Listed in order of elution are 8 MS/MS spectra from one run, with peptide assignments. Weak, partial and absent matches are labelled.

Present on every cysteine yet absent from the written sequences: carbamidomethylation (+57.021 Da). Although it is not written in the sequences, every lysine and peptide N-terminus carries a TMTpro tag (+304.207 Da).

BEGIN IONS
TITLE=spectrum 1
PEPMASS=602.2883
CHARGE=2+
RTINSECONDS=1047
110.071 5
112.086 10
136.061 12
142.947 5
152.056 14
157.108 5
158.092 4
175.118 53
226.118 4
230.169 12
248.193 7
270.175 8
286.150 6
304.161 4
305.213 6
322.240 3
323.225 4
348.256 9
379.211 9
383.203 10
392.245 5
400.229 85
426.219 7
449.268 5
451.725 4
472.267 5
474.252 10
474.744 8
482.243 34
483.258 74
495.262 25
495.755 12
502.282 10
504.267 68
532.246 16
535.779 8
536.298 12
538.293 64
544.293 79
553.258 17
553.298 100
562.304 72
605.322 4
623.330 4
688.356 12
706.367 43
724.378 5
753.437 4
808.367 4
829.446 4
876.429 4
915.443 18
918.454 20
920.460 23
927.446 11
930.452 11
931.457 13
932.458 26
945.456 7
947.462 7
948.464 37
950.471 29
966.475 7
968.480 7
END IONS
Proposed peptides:
1) SGSST(+79.97)PQR, probability 90%
2) SGSS(+79.97)TPQR, probability 10%
The doubt is over which residue is modified.
Chemical formula: C39[13C]7H80N13[15N]2O20P; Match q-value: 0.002; Species: Mus musculus
Interpreted peaks, taking the likeliest candidate:
parent-H3PO4^2	553.298
y3	400.229
y1	175.118
b5-H3PO4	706.367
b3	536.298
y3-NH3	383.203
R-NH3 immonium	112.086
cleaved tag	305.213
y2-NH3	286.150
b2	449.268
b1	392.245
y1-H2O	157.108
y1-NH3	158.092
b4-H2O	605.322
b4	623.330

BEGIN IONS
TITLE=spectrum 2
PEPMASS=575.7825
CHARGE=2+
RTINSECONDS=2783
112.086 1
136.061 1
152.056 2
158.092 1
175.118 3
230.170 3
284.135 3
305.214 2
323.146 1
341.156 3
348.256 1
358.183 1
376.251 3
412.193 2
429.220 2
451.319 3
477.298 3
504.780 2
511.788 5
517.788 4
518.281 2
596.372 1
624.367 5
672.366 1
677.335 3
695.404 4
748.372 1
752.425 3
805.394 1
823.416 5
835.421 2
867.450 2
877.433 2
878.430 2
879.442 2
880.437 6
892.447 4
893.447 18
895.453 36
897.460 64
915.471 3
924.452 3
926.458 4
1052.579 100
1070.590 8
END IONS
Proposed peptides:
1) ATFAGGS(+79.97)R, probability 90%
Chemical formula: C40[13C]7H77N12[15N]2O17P; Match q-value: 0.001; Species: Mus musculus
Interpreted peaks:
b3	624.367
b4	695.404
y1	175.118
b1	376.251
y7-H3PO4	677.335
b2	477.298
b5	752.425
cleaved tag	305.214
y5-H3PO4	429.220
y1-NH3	158.092
a3	596.372
y4-H3PO4	358.183
R-NH3 immonium	112.086
a1	348.256

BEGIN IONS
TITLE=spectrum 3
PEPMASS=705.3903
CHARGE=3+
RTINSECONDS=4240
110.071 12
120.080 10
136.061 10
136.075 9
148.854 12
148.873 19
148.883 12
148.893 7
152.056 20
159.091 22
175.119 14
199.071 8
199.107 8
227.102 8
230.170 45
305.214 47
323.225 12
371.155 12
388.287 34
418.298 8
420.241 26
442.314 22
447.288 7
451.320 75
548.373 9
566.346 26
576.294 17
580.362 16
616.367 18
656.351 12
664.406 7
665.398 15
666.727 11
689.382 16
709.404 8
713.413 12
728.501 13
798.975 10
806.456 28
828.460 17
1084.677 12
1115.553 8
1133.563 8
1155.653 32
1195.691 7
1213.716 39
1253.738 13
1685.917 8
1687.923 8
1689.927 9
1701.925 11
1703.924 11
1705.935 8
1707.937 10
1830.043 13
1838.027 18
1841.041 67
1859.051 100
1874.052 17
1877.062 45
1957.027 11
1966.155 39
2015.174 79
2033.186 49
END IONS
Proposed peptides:
1) DSS(+79.97)LLESDKK, probability 50%
2) DS(+79.97)SLLESDKK, probability 35%
The doubt is over which residue is modified.
Species: Mus musculus
Interpreted peaks, taking the likeliest candidate:
y1	451.320
cleaved tag	305.214
b1	420.241
y2^2	442.314
b3-H3PO4	576.294
b4-H3PO4	689.382
y9-H3PO4^2	798.975
b8-H3PO4	1133.563
y6^2	664.406

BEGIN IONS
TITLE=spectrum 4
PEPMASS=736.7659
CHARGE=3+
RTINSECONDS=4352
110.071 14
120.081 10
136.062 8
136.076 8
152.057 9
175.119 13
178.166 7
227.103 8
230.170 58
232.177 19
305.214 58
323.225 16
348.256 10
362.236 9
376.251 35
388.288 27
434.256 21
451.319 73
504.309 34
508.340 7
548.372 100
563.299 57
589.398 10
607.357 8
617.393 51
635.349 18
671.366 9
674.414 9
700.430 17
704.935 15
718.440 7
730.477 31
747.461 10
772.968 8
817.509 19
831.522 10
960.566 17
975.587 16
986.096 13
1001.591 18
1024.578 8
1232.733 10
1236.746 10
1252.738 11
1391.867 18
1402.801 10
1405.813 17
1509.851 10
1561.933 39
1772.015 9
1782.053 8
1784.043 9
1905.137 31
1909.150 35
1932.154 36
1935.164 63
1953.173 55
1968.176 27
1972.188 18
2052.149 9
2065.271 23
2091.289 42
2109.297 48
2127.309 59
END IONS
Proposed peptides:
1) AQIITEKTS(+79.97)PK, probability 90%
2) AQIITEKT(+79.97)SPK, probability 10%
The doubt is over which residue is modified.
Chemical formula: C77[13C]21H170N17[15N]6O30P; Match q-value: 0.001; Species: Mus musculus
Interpreted peaks, taking the likeliest candidate:
y2	548.372
y1	451.319
cleaved tag	305.214
b3	617.393
b1	376.251
b2	504.309
b4	730.477
b6	960.566
a3	589.398
b8^2	747.461
b5	831.522
a1	348.256
y4-H3PO4	718.440

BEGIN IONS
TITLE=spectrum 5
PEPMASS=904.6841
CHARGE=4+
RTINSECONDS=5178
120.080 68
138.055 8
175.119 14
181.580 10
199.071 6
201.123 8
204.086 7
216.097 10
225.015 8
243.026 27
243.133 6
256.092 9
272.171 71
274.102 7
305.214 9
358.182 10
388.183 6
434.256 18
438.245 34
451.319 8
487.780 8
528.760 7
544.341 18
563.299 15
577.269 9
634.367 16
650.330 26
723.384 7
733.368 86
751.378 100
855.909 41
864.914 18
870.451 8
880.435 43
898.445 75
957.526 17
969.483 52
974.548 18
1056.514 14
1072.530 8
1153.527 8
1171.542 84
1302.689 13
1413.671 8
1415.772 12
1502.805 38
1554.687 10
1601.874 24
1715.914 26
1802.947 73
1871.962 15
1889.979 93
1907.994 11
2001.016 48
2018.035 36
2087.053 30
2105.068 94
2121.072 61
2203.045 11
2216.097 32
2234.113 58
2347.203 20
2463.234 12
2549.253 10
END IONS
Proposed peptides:
1) EESTFASDLESQSSNVSIQAEPSRPVPS(+79.97)PR, probability 99%
Chemical formula: C143[13C]7H241N40[15N]2O59P; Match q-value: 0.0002; Species: Mus musculus
Interpreted peaks:
b4	751.378
y20-H3PO4	2105.068
y18-H3PO4	1889.979
b4-H2O	733.368
b8	1171.542
b5	898.445
y17-H3PO4	1802.947
y2	272.171
F immonium	120.080
y21-H3PO4	2234.113
b6	969.483
b5-H2O	880.435
y14-H3PO4	1502.805
y19-H3PO4	2018.035
y4-H3PO4	438.245
b3	650.330
y16-H3PO4	1715.914
y15-H3PO4	1601.874
y22-H3PO4	2347.203
b1	434.256
y9-H3PO4	974.548
y6-H3PO4	634.367
b2	563.299
y1	175.119
b7	1056.514
y12-H3PO4	1302.689
y13-H3PO4	1415.772
y20	2203.045
y24-H3PO4	2549.253
y9^3	358.182
internal-SQ	216.097
cleaved tag	305.214
internal-ASD-H2O	256.092
b10	1413.671
b8-H2O	1153.527
y9-H3PO4^2	487.780
a5	870.451
y9	1072.530
internal-SI	201.123
a4	723.384
internal-ASD	274.102
internal-SSNV	388.183
internal-LE	243.133

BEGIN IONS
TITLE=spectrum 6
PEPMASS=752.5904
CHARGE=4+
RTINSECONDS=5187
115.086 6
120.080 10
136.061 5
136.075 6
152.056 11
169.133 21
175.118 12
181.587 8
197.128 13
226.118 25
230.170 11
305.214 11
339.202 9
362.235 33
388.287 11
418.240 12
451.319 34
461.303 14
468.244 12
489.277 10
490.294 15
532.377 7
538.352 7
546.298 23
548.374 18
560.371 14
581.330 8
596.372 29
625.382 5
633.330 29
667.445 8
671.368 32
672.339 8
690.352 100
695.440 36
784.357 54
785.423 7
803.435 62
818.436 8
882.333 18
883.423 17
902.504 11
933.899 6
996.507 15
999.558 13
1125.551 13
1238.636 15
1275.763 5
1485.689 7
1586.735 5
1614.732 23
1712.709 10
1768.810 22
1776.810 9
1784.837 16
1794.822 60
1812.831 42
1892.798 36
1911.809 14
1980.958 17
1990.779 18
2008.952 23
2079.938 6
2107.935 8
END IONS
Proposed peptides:
1) GPPDFS(+79.97)S(+79.97)DEEREPTPVLGSGASVGR, probability 55%
2) GPPDFS(+79.97)SDEEREPT(+79.97)PVLGSGASVGR, probability 25%
3) GPPDFSS(+79.97)DEEREPT(+79.97)PVLGSGASVGR, probability 20%
The doubt is over which residue is modified.
Species: Mus musculus
Interpreted peaks, taking the likeliest candidate:
y8	690.352
y9	803.435
b1	362.235
b4	671.368
y7	633.330
y6	546.298
b14-H2O	1990.779
y11	999.558
y4	418.240
y1	175.118
y10	902.504
cleaved tag	305.214
b12-H3PO4	1712.709
F immonium	120.080
y5	489.277
b5	818.436
y8-H2O	672.339
y9-H2O	785.423

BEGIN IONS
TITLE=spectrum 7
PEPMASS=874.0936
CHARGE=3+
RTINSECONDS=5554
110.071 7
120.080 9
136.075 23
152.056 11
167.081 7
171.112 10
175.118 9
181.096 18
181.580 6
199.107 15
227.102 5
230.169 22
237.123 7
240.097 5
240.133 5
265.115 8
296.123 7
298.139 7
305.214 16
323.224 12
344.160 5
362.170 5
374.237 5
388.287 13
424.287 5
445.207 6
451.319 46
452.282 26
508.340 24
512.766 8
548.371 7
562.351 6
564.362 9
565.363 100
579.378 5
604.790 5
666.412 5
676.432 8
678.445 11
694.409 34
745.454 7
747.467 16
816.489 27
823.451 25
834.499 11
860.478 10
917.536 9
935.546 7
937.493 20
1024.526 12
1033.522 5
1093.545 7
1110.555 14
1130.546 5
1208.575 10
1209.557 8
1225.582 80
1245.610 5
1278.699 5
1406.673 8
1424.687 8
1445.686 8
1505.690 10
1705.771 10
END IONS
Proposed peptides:
1) FLEENSSDPTYTSS(+79.97)LGGK, probability 95%
Chemical formula: C99[13C]14H177N22[15N]4O42P; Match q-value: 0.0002; Species: Mus musculus
Interpreted peaks:
b2	565.363
y1	451.319
b3	694.409
b1	452.282
b4	823.451
y2	508.340
Y immonium	136.075
b5	937.493
internal-PT-H2O	181.096
cleaved tag	305.214
y5-H3PO4	747.467
internal-PT	199.107
b6	1024.526
y6-H3PO4	834.499
y4	678.445
b8-H2O	1208.575
internal-LG	171.112
F immonium	120.080
b10-H2O	1406.673
b8-NH3	1209.557
b10	1424.687
y7-H3PO4	935.546
b7-H2O	1093.545
a3	666.412
internal-PTY-H2O	344.160
a1	424.287
y5-H3PO4^2	374.237
y7	1033.522
internal-PTY	362.170

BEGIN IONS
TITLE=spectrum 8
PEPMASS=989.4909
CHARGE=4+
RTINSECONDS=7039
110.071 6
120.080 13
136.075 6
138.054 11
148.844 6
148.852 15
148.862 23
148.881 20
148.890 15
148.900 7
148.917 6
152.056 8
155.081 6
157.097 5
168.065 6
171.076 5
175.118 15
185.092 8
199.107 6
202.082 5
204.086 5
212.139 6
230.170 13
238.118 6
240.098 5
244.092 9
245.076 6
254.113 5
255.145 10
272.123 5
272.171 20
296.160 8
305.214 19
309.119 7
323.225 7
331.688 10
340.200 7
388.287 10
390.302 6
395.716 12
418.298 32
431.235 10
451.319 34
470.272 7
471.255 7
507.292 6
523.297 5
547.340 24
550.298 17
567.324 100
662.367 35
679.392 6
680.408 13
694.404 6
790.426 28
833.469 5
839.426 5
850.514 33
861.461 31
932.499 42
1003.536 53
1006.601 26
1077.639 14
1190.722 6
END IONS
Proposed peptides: no confident match

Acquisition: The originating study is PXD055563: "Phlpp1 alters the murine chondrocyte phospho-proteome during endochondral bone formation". Material from Mus musculus was analysed. Sample details: material: chondrocytes; extract: phosphopeptide enriched (Fe-NTA); fraction: 08. Peptides were generated by digestion with trypsin. Measured on Orbitrap Fusion Lumos.